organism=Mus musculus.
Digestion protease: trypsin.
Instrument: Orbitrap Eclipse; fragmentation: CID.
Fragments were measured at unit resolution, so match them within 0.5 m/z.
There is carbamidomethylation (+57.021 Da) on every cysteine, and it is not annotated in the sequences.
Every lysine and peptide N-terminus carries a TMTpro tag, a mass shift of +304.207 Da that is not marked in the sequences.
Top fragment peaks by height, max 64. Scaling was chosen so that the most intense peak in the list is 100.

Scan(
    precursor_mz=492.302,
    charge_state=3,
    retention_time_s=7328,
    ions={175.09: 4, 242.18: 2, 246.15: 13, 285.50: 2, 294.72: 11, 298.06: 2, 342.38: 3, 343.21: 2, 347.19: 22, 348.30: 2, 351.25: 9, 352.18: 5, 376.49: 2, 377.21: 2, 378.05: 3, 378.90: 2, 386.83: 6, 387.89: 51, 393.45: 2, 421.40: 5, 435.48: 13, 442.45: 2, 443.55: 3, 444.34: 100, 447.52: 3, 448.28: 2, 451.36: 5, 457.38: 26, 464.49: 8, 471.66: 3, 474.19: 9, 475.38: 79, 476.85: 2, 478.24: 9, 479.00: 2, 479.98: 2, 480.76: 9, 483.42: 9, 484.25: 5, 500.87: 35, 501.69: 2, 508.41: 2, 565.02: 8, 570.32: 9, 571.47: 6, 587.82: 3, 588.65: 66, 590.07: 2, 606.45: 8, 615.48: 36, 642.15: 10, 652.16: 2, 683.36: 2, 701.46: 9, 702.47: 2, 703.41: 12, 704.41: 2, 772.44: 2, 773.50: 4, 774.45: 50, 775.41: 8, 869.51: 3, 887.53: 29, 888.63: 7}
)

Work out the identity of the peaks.
m/z 175.09: y1 +R
m/z 246.15: y2 +A
m/z 347.19: y3 +T
m/z 294.72: y5++ +LQ
m/z 701.46: y6 +L
m/z 351.25: y6++
m/z 772.44: y7 +A
m/z 386.83: y7++
m/z 703.41: b4
m/z 774.45: b5 +A
m/z 387.89: b5++
m/z 565.02: b8++ +LLQ
m/z 615.48: b9++ +T
m/z 606.45: b9-H2O++
m/z 642.15: b10-H2O++
m/z 435.48: b6-H2O++ or y8-H2O++
m/z 444.34: y8++ or b6++
m/z 457.38: b2-H2O or y4-H2O
m/z 475.38: b2 or y4
m/z 500.87: y9++ or b7++
m/z 570.32: y5-H2O or b3-H2O
m/z 887.53: y8 or b6
m/z 702.47: y6 13C
m/z 704.41: b4 13C
m/z 775.41: b5 13C

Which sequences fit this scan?
GILDALLQTAR
Certainty: almost certain, 99%

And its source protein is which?
Solute carrier family 25 member 35 (Slc25a35, Q5SWT3), residues 249 to 259.

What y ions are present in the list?
y1, y2, y3, y5, y6 and y7.

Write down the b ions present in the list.
b4, b5, b8 and b9.